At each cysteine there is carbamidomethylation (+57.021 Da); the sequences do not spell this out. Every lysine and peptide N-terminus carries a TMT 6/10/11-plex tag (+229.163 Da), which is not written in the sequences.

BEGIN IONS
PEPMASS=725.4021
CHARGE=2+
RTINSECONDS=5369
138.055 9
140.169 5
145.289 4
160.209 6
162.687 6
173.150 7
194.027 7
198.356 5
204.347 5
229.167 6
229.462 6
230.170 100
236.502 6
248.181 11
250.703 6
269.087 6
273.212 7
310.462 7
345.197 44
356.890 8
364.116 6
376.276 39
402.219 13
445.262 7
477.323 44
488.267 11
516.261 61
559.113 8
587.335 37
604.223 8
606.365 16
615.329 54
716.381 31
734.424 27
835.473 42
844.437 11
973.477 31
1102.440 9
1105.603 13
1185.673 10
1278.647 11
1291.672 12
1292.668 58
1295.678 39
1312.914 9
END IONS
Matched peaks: y1 376.276, y2 477.323, y3 606.365, y4 734.424, y5 835.473, y8 1105.603, b1 345.197, b2 402.219, b3 516.261, b4 615.329, b5 716.381, b6 844.437, b7 973.477, a3 488.267, a4 587.335, tag ion 230.170
Candidate: DGNVTQETK [99%]
Modified residues: only the fixed ones; Precursor mass error: +1.4 ppm; Intensity explained: 66%; Protein's organism: Homo sapiens; Observed mass: 1448.790 Da; Stretches of unproven order: none

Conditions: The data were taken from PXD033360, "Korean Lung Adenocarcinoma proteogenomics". The material is from Homo sapiens. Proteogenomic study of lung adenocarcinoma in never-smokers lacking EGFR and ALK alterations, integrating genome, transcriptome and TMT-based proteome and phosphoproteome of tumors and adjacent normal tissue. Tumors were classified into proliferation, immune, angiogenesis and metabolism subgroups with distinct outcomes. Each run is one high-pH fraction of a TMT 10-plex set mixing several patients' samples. Experimental condition: material: lung tissue; clinical group: never-smoker lung adenocarcinoma without EGFR or ALK alteration; extract: tryptic peptides, high-pH reversed-phase fraction, global proteome; fraction: 19. Proteolytic enzyme: trypsin. Spectra from Q Exactive, fragmentation method HCD.